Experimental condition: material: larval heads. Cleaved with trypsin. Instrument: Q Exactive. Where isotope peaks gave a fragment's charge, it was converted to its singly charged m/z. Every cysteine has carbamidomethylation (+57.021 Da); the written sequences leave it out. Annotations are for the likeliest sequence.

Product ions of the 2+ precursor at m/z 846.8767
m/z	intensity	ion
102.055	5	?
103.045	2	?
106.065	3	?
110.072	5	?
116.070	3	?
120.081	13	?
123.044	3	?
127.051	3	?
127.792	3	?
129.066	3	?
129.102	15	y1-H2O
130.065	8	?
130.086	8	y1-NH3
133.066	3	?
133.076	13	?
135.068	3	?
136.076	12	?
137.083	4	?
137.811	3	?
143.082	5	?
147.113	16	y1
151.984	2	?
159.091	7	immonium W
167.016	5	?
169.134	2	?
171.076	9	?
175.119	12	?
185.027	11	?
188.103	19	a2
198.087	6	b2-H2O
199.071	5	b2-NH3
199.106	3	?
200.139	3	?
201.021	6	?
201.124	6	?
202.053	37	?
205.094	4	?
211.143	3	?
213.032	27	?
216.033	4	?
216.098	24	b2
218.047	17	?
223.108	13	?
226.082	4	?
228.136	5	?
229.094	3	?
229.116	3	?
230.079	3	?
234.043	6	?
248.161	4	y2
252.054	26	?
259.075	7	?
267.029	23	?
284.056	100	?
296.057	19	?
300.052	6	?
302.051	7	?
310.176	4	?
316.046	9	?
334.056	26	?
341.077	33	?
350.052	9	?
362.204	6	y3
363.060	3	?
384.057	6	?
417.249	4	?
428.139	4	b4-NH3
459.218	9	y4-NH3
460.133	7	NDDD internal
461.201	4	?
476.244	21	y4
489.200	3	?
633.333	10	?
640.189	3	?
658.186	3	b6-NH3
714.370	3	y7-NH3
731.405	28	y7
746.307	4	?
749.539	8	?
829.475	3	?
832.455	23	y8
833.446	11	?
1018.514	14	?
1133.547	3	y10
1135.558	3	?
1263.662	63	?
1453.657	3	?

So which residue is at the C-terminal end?
Lysine, symbol K.

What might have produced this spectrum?
NTNDDDWTVGVNNTK
ID confidence: 99%

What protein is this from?
Titin isoform X1 (ttn.2, A0AC58GHF7), residues 24822 to 24836.

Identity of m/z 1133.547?
Ion: y10. m/z: 1133.547. Corresponds to the last 10 residues (DWTVGVNNTK), charge 1+.

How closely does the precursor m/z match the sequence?
Compared with the calculated m/z (846.8766), the error amounts to +0.1 ppm.